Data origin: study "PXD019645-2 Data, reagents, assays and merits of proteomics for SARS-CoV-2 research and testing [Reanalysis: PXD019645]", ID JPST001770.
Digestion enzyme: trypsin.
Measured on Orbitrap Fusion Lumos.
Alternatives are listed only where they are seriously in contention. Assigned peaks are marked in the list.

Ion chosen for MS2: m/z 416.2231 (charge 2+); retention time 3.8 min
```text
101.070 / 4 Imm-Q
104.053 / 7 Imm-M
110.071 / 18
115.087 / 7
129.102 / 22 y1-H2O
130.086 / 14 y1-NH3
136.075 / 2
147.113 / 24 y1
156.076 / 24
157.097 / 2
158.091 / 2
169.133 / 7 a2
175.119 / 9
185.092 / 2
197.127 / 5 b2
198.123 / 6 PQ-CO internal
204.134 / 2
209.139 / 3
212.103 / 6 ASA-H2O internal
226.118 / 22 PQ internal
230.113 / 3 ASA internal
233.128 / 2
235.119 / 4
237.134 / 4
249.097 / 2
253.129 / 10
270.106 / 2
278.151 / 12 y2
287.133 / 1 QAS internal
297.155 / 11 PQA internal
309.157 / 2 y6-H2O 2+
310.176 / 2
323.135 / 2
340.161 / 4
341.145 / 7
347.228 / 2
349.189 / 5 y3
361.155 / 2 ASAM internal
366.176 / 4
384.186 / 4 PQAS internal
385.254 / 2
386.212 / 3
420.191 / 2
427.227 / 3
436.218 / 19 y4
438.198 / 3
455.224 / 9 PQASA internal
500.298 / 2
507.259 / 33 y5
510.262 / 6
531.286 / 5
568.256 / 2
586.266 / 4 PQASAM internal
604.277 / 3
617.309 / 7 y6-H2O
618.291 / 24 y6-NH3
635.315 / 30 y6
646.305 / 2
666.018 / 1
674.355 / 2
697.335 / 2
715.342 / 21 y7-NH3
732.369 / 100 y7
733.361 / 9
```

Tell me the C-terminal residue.
Residue: lysine (K).

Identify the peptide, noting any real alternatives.
VPQASAMK, probability 99%

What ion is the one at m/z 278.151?
The annotation at m/z 278.151 is y2, which stands for the last 2 residues (MK), charge 1+.

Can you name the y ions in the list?
y1, y2, y3, y4, y5, y6 and y7.

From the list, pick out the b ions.
b2.